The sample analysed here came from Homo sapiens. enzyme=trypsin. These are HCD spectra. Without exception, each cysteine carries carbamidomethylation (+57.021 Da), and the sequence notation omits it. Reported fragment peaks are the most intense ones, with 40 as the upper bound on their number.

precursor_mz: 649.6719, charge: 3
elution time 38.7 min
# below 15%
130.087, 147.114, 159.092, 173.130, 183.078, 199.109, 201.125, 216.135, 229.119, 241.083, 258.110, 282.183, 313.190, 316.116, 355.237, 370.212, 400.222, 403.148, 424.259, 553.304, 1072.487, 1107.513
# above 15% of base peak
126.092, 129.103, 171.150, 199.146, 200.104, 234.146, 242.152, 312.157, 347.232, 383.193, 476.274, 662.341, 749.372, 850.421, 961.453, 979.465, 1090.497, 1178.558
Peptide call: [Acetyl]-VVESLAKAQETSGEEISK
Reliability: fairly confident
Not ruled out: VVESLAK[Acetyl]AQETSGEEISK (doubtful)
Theoretical neutral mass: 1945.9844 Da | Matched intensity: 43% | Cleavages seen: 9 of 17 | Species: Homo sapiens | Measured neutral mass: 1945.994 Da | Residues whose order the peaks leave open: V1-K7, A8-Q9, G13-E14
What each peak is, taking the likeliest candidate: [(129.103, "y1-H2O"), (130.087, "y1-NH3"), (147.114, "y1"), (216.135, "y2-H2O"), (234.146, "y2"), (316.116, "int. GEE"), (347.232, "y3"), (403.148, "int. SGEE"), (476.274, "y4"), (662.341, "y6"), (749.372, "y7"), (850.421, "y8"), (961.453, "y9-H2O"), (979.465, "y9"), (1090.497, "y10-NH3"), (1178.558, "y11")]